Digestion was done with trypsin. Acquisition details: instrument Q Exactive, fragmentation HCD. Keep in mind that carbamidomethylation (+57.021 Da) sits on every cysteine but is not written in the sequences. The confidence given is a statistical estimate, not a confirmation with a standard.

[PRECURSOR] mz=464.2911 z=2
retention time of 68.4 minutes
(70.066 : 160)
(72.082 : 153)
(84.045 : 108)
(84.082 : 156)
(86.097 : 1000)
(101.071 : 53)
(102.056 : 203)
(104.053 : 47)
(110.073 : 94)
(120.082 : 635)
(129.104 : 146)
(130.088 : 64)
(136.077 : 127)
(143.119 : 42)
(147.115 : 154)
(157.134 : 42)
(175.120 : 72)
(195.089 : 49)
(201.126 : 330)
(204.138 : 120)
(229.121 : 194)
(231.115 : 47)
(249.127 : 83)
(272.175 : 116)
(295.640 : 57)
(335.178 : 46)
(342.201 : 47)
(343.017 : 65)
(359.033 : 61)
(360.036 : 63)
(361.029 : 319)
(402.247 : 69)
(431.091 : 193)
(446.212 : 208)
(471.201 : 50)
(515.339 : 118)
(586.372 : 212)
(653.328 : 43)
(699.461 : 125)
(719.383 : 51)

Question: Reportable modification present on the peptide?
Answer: The answer is no.

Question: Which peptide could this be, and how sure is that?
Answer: DLLAIVQR
Confidence: confident
Alternative assignments: -

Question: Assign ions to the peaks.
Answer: 72.082: V immonium, 84.045: Q-NH3 immonium, 86.097: L/I immonium, 101.071: Q immonium, 175.120: y1, 201.126: a2, 229.121: b2, 342.201: b3, 402.247: y3, 515.339: y4, 586.372: y5, 699.461: y6

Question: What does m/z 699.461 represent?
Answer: mz=699.461; ion=y6; description=the last 6 residues (LAIVQR), charge 1+

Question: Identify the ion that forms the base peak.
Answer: mz=86.097; ion=L/I immonium; description=the immonium ion of leucine or isoleucine

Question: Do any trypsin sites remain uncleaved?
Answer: None present.

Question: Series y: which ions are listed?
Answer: y1, y3, y4, y5 and y6.